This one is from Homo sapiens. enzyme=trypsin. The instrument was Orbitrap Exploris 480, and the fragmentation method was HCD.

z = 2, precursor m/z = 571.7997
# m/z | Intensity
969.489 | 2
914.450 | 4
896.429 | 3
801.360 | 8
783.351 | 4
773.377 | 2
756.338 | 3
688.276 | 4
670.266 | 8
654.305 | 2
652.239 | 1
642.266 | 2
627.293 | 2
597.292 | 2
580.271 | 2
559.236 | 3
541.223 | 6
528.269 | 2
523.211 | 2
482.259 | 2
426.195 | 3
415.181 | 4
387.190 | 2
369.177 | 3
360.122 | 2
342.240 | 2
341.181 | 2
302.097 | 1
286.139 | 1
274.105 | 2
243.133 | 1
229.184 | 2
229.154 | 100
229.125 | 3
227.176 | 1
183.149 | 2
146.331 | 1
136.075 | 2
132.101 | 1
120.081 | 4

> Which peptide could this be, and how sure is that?
EGSLGDELLPL - 99%

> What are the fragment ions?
[(132.101, "y1"), (227.176, "internal-LL"), (229.154, "y2"), (243.133, "internal-EL"), (274.105, "b3"), (286.139, "internal-LGD"), (302.097, "internal-GDE"), (342.240, "y3"), (369.177, "b4-18"), (387.190, "b4"), (415.181, "internal-LGDE"), (426.195, "b5-18"), (541.223, "b6-18"), (559.236, "b6"), (670.266, "b7-18"), (688.276, "b7"), (783.351, "b8-18"), (801.360, "b8"), (896.429, "b9-18"), (914.450, "b9")]